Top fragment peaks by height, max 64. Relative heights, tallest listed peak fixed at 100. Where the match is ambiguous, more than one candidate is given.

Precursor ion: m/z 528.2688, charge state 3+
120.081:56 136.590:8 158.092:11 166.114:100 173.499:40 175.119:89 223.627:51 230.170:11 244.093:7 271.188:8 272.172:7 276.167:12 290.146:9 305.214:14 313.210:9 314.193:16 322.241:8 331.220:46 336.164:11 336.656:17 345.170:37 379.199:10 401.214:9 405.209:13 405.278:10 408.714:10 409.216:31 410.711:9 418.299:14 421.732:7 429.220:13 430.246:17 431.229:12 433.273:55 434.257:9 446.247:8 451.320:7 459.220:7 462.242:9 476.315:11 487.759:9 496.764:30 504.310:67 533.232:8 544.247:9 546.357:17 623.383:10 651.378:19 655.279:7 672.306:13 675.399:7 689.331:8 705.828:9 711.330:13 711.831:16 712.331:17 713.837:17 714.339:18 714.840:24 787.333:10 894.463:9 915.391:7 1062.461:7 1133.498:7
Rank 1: [TMTpro]-QAFQDQDDRR (high)
Modifications: a TMTpro tag on the N-terminus; Elemental formula: C59[13C]7H104N20[15N]2O23; Monoisotopic mass: 1581.7820 Da; Intensity explained: 61%; Species: Rattus norvegicus; Measured neutral mass: 1581.785 Da; Order not fixed by the main ion series: Q4-D5, Q6-D7
What each peak is:
| m/z | ion |
|---|---|
| 175.119 | y1 |
| 331.220 | y2 |
| 166.114 | y2^2+ |
| 446.247 | y3 |
| 223.627 | y3^2+ |
| 689.331 | y5 |
| 345.170 | y5^2+ |
| 433.273 | b1 |
| 504.310 | b2 |
| 651.378 | b3 |
| 894.463 | b5 |
| 158.092 | y1-17 |
| 313.210 | y2-18 |
| 314.193 | y2-17 |
| 429.220 | y3-17 |
| 544.247 | y4-17 |
| 672.306 | y5-17 |
| 336.164 | y5-18^2+ |
| 336.656 | y5-17^2+ |
| 787.333 | y6-17 |
| 915.391 | y7-17 |
| 1062.461 | y8-17 |
| 1133.498 | y9-17 |
| 405.278 | a1 |
| 476.315 | a2 |
| 623.383 | a3 |
| 244.093 | internal QD |
| 120.081 | immonium F |
| 305.214 | intact tag |

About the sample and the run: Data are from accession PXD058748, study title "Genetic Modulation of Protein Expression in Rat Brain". Sampled organism(s): Rattus norvegicus. The sample: material: whole brain. The proteins had been digested by trypsin. Data were collected with HCD fragmentation on Orbitrap Fusion.